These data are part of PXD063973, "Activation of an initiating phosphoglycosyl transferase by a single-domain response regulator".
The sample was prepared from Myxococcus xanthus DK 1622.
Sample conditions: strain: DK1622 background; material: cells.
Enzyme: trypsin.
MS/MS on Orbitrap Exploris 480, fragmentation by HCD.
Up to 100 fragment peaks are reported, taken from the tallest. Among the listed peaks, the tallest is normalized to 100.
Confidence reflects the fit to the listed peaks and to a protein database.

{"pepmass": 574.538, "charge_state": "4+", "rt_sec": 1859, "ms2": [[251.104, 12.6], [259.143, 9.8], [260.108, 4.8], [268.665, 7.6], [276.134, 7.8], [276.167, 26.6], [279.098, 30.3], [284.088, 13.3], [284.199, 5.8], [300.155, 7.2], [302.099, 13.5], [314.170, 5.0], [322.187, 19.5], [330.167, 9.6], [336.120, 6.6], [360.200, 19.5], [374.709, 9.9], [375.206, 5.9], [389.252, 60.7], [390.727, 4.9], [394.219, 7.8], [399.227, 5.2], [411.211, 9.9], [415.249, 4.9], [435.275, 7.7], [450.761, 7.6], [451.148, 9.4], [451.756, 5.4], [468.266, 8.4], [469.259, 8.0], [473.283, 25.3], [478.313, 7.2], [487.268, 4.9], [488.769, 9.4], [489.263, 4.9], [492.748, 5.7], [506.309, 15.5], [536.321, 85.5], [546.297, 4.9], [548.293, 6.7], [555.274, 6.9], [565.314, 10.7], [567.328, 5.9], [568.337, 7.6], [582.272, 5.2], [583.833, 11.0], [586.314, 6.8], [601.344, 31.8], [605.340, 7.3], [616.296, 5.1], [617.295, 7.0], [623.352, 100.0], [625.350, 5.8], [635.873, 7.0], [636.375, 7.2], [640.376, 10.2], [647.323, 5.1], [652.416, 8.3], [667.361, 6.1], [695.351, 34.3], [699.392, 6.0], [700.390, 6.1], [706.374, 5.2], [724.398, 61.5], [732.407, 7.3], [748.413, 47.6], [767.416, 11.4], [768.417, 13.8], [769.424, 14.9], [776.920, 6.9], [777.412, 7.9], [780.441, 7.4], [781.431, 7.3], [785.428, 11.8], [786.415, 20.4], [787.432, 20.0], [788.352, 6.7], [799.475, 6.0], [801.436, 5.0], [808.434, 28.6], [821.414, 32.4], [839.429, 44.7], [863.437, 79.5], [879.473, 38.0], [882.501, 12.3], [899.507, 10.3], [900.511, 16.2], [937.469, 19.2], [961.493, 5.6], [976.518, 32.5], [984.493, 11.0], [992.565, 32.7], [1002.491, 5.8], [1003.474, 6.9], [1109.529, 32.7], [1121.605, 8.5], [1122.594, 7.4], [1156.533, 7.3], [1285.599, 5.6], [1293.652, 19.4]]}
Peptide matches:
1. AILAHPEFIEGDYDTSFLTR | 99%
Elemental formula: C105H155N25O33; Monoisotopic mass: 2294.1219 Da; Matched intensity: 44%; Source protein: Propionyl-CoA carboxylase, alpha subunit (pccA, Q1DDA2); Neutral mass: 2294.123 Da; Order not shown by the fragments: A1-H5, P6-E7, G11-D12, T19-R20
Labelled peaks: 276.167 (y2); 389.252 (y3); 536.321 (y4); 268.665 (y4 2+); 623.352 (y5); 724.398 (y6); 839.429 (y7); 1002.491 (y8); 506.309 (b5); 732.407 (b7); 879.473 (b8); 992.565 (b9); 1121.605 (b10); 1293.652 (b12); 647.323 (b12 2+); 259.143 (y2-NH3); 605.340 (y5-H2O); 821.414 (y7-H2O); 411.211 (y7-H2O 2+); 492.748 (y8-H2O 2+); 1156.533 (y10-H2O); 478.313 (a5); 284.088 (internal-EGD-H2O); 300.155 (internal-IEG); 302.099 (internal-EGD); 322.187 (internal-LAH); 336.120 (internal-GDY); 435.275 (internal-ILAH); 451.148 (internal-GDYD); 616.296 (internal-PEFIE)
Probably mixed in: GLLDFQLNAR (2+, m/z 573.82): 284.199 (b3); 360.200 (y3); 399.227 (b4); 473.283 (y4); 546.297 (b5); 601.344 (y5); 748.413 (y6); 787.432 (b7); 863.437 (y7); 976.518 (y8)